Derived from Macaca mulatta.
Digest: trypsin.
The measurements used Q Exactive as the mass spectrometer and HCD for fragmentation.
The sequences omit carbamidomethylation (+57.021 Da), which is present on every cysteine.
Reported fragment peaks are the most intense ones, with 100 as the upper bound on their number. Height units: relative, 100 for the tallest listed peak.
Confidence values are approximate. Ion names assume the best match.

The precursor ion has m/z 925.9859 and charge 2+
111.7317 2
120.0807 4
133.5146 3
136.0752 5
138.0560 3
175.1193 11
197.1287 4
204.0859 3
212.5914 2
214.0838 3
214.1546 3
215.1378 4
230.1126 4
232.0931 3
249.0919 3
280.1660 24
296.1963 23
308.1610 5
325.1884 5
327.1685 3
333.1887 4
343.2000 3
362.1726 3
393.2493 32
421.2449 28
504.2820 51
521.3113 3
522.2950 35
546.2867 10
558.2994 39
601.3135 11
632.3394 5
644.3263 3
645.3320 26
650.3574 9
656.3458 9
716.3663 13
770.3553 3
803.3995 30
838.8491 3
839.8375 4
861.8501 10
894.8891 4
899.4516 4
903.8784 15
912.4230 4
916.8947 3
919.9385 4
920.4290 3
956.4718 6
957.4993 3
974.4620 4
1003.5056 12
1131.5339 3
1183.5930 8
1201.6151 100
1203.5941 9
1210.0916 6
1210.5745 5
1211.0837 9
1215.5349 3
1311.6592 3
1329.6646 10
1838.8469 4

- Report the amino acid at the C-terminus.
  Arginine (R).

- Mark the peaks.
  175.1193 [y1 +R], 333.1887 [y3 +SA], 558.2994 [y6 +PGA], 645.3320 [y7 +S], 716.3663 [y8 +A], 803.3995 [y9 +S], 1201.6151 [y13], 601.3135 [y13^2], 1329.6646 [y14 +Q], 308.1610 [b3 +(pyro)-QPV], 421.2449 [b4 +L], 522.2950 [b5 +T], 650.3574 [b6 +Q], 899.4516 [y10-NH3], 1311.6592 [y14-H2O], 504.2820 [b5-H2O], 632.3394 [b6-H2O], 280.1660 [a3], 393.2493 [a4], 197.1287 [internal PV], 215.1378 [internal LT], 230.1126 [internal TQ], 325.1884 [internal LTQ-H2O], 327.1685 [internal TQP], 343.2000 [internal LTQ]

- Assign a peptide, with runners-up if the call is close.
  (pyro)-QPVLTQPTSLSASPGASAR
Confidence in the match: 99%